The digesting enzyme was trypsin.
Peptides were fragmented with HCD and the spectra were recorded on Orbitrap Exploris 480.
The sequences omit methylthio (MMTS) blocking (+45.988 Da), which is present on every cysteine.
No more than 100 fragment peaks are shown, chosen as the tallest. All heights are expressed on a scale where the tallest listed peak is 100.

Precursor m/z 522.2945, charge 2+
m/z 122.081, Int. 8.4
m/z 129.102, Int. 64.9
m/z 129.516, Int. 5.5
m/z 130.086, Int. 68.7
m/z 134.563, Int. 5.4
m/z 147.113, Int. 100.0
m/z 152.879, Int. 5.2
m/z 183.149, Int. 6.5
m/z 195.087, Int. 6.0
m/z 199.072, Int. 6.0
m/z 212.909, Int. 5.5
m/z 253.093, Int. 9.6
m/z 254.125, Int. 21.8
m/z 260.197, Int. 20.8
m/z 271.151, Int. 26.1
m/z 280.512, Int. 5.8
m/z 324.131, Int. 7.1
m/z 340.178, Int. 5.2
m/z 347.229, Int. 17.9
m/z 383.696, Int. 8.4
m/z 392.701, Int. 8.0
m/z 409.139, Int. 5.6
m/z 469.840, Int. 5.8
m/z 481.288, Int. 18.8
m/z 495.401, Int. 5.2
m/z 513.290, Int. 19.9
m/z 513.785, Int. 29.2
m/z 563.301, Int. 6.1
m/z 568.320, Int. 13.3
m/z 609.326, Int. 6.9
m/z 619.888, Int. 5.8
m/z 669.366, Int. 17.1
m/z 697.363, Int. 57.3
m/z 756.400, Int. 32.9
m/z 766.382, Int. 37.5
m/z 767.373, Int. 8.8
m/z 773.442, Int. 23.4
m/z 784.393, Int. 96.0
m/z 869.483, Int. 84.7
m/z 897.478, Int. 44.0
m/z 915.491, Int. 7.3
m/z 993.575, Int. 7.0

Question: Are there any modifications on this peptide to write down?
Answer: No modifications to list.

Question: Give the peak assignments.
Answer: 147.11 y1 | 260.20 y2 | 347.23 y3 | 563.30 y5 | 773.44 y7 | 271.15 b2 | 481.29 b4 | 568.32 b5 | 697.36 b6 | 784.39 b7 | 392.70 b7++ | 897.48 b8 | 129.10 y1-H2O | 130.09 y1-NH3 | 254.13 b2-NH3 | 340.18 b6-H2O++ | 766.38 b7-H2O | 767.37 b7-NH3 | 383.70 b7-H2O++ | 669.37 a6 | 756.40 a7 | 869.48 a8 | 513.29 precursor-H2O++ | 513.79 precursor-NH3++

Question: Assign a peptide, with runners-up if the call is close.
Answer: NRPISESLK
Certainty: very high

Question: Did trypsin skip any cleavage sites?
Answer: No missed cleavages.

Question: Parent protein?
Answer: glutamine--tRNA ligase (AXG93_1615s1570, A0A176VVR5), residues 401 to 409; the same sequence is also encoded elsewhere (other genes: 1).

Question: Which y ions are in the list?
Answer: y1, y2, y3, y5 and y7.

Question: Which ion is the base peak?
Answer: The ion y1 gives the peak at m/z 147.113; it corresponds to the last residue (K), charge 1+.